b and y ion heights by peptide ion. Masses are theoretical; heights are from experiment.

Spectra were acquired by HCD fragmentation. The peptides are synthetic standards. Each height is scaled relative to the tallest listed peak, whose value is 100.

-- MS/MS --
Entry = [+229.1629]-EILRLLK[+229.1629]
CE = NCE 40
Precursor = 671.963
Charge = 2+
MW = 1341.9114
| m/z | Abundance | annotation |
| --- | --- | --- |
| 359.21 | 92 | b1 |
| 371.24 | 14 | b4^2 |
| 376.28 | 100 | y1 |
| 379.78 | 5 | y4^2 |
| 436.32 | 9 | y5^2 |
| 472.30 | 58 | b2 |
| 484.33 | 6 | b6^2 |
| 489.36 | 45 | y2 |
| 492.86 | 86 | y6^2 |
| 585.38 | 49 | b3 |
| 602.44 | 61 | y3 |
| 741.48 | 51 | b4 |
| 758.54 | 14 | y4 |
| 871.63 | 15 | y5 |
| 967.65 | 39 | b6 |
| 984.71 | 26 | y6 |

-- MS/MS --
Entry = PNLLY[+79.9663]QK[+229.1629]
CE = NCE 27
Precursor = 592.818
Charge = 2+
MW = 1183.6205
| m/z | Abundance | annotation |
| --- | --- | --- |
| 212.10 | 71 | b2 |
| 325.19 | 85 | b3 |
| 376.28 | 38 | y1 |
| 430.73 | 19 | y4^2 |
| 438.27 | 24 | b4 |
| 487.27 | 29 | y5^2 |
| 504.33 | 55 | y2 |
| 544.29 | 18 | y6^2 |
| 681.30 | 19 | b5 |
| 747.36 | 100 | y3 |
| 809.36 | 4 | b6 |
| 860.45 | 56 | y4 |
| 973.53 | 31 | y5 |
| 1087.58 | 5 | y6 |

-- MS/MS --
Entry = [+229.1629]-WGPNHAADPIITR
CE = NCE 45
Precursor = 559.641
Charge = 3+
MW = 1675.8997
| m/z | Abundance | annotation |
| --- | --- | --- |
| 175.12 | 32 | y1 |
| 276.17 | 9 | y2 |
| 389.25 | 9 | y3 |
| 411.22 | 10 | b5^2 |
| 416.25 | 29 | b1 |
| 446.73 | 3 | b6^2 |
| 473.27 | 48 | b2 |
| 502.33 | 4 | y4 |
| 539.77 | 3 | b8^2 |
| 570.32 | 1 | b3 |
| 599.39 | 100 | y5 |
| 684.37 | 84 | b4 |
| 714.41 | 1 | y6 |
| 785.45 | 4 | y7 |
| 856.49 | 4 | y8 |